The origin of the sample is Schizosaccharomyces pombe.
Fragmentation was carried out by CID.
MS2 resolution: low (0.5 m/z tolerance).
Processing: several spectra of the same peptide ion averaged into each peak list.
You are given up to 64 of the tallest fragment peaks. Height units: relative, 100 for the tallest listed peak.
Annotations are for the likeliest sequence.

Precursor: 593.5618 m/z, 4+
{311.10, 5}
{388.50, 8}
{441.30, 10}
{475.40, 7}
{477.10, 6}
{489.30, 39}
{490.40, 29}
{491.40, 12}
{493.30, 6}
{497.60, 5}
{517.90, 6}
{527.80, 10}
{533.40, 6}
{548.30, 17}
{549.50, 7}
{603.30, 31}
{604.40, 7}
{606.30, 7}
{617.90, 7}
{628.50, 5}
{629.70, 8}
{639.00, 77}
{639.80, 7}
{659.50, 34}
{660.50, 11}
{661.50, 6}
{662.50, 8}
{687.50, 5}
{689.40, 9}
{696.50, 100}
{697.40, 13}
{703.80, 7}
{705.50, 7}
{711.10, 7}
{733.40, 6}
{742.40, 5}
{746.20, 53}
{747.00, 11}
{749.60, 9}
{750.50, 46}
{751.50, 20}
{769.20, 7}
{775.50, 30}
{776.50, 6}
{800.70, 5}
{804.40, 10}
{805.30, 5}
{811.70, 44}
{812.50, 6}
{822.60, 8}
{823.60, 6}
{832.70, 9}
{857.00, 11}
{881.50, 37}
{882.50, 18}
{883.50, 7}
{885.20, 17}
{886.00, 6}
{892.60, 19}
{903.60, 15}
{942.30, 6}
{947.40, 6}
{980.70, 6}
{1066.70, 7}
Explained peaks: b7²⁺ = 441.30 | y4 = 489.30 | b9²⁺ = 548.30 | b5 = 603.30 | b5 isotope = 604.40 | y11²⁺ = 639.00 | y6 = 659.50 | y6 isotope = 660.50 | y12²⁺ = 696.50 | b12²⁺ = 711.10 | b6-NH3 = 733.40 | y13²⁺ = 746.20 | b6 = 750.50 | b6 isotope = 751.50 | b13²⁺ = 775.50 | y14²⁺ = 811.70 | y7 = 822.60 | b14²⁺ = 857.00 | b7 = 881.50 | b7 isotope = 882.50 | y15²⁺ = 885.20 | b15²⁺ = 892.60 | b8 = 980.70 | y9 = 1066.70
Likeliest peptide: KFDVLFMVDPIDEYAVTQLK - confident, 99%
Elemental formula: C111H171N23O32S